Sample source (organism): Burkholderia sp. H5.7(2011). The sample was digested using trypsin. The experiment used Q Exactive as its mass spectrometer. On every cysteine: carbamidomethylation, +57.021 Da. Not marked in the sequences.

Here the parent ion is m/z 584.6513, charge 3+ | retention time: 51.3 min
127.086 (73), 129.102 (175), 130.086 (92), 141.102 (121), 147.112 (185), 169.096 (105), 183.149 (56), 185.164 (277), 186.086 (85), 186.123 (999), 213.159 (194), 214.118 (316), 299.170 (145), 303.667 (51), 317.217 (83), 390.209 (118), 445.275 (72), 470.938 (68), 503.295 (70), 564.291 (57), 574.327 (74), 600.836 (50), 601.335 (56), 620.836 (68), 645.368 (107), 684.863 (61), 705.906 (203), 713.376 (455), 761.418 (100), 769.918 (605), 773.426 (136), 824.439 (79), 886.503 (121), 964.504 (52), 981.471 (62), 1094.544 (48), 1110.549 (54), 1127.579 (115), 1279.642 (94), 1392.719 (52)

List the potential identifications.
NVIGQIYSRFEGAGLK, firm, 99%

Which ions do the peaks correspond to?
147.112 y(1)
317.217 y(3)
445.275 y(5)
1127.579 y(10)
564.291 y(10)^2
620.836 y(11)^2
684.863 y(12)^2
713.376 y(13)^2
769.918 y(14)^2
214.118 b(2)
129.102 y(1)-H2O
130.086 y(1)-NH3
1110.549 y(10)-NH3
186.123 a(2)
186.086 internal-GQ
299.170 internal-IGQ
Probable co-eluting peptide: VLEPLADKLQAALGASR (3+, m/z 584.67): b(2) 213.159, y(4) 390.209, y(5) 503.295, y(6) 574.327, y(7) 645.368, y(8) 773.426, y(9) 886.503